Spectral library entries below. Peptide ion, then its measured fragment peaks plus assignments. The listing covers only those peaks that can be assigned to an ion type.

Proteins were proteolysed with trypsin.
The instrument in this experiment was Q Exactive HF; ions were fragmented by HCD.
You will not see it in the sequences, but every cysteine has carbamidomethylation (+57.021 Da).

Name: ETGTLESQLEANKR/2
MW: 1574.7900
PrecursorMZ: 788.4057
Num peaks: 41
131.081 144 TG-28 internal
141.066 61 TG-18 internal
159.076 71 TG internal
175.120 335 y1
187.143 49 TL-28 internal
197.128 97 TL-18 internal
203.103 164 a2
213.087 107 b2-18
214.155 73 QL-28 internal
215.138 92 TL internal
216.098 57 SQ internal
231.098 91 b2
242.150 41 QL internal
243.133 135 LE internal
260.123 38 a3
270.108 43 b3-18
288.118 46 b3
303.214 74 y2
329.181 56 SQL internal
371.155 387 b4-18
389.166 109 b4
417.256 76 y3
484.239 154 b5-18
488.295 310 y4
502.252 44 b5
594.326 48 y10^2+
613.277 54 b6-18
617.336 318 y5
644.838 38 y11^2+
730.423 369 y6
828.367 41 b8-18
841.457 53 y7-17
858.483 267 y7
928.490 71 y8-17
945.512 999 y8
1056.541 116 y9-18
1057.527 104 y9-17
1074.553 792 y9
1187.640 320 y10
1288.687 52 y11
1345.702 171 y12
Est. probability: 99%